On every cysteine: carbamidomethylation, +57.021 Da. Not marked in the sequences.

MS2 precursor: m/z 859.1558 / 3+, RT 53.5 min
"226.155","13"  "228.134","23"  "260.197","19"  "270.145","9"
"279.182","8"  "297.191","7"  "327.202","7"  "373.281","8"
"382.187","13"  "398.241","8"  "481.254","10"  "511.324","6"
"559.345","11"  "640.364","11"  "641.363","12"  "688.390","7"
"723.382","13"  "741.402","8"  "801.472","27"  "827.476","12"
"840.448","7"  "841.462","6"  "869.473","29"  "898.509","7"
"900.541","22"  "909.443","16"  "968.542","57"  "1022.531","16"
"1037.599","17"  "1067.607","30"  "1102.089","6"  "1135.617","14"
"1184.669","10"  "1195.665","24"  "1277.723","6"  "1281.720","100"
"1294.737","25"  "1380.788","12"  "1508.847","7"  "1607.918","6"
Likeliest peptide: KPATLETGAVVQVPFHVLEGEIIK
Certainty: 99%
Mods: none; Calculated monoisotopic mass: 2574.4421 Da; Protein match: Elongation factor P (efp, P56004); Measured neutral mass: 2574.446 Da; Stretches of unproven order: K1-P2, T7-A9, G20-E21, I23-K24
Fragment assignments:
"226.155","13"(b2)  "228.134","23"(VQ internal)  "260.197","19"(y2)  "270.145","9"(PAT internal)
"279.182","8"(b3-H2O)  "297.191","7"(b3)  "327.202","7"(VVQ internal)  "373.281","8"(y3)
"382.187","13"(PFH internal)  "398.241","8"(b4)  "481.254","10"(VPFH internal)  "511.324","6"(b5)
"559.345","11"(y5)  "640.364","11"(b6)  "641.363","12"(y11²⁺)  "688.390","7"(y6)
"723.382","13"(PFHVLE internal)  "741.402","8"(n/a)  "801.472","27"(y7)  "827.476","12"(n/a)
"840.448","7"(n/a)  "841.462","6"(n/a)  "869.473","29"(b9)  "898.509","7"(n/a)
"900.541","22"(y8)  "909.443","16"(n/a)  "968.542","57"(b10)  "1022.531","16"(n/a)
"1037.599","17"(y9)  "1067.607","30"(b11)  "1102.089","6"(b21²⁺)  "1135.617","14"(n/a)
"1184.669","10"(y10)  "1195.665","24"(b12)  "1277.723","6"(n/a)  "1281.720","100"(y11)
"1294.737","25"(b13)  "1380.788","12"(y12)  "1508.847","7"(y13)  "1607.918","6"(y14)

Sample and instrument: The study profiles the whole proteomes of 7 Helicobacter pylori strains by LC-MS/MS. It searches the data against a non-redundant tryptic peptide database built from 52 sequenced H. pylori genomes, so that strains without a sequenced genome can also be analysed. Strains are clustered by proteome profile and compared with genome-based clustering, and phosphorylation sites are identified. The sample: organism: Helicobacter pylori. Proteins were subjected to digestion with trypsin.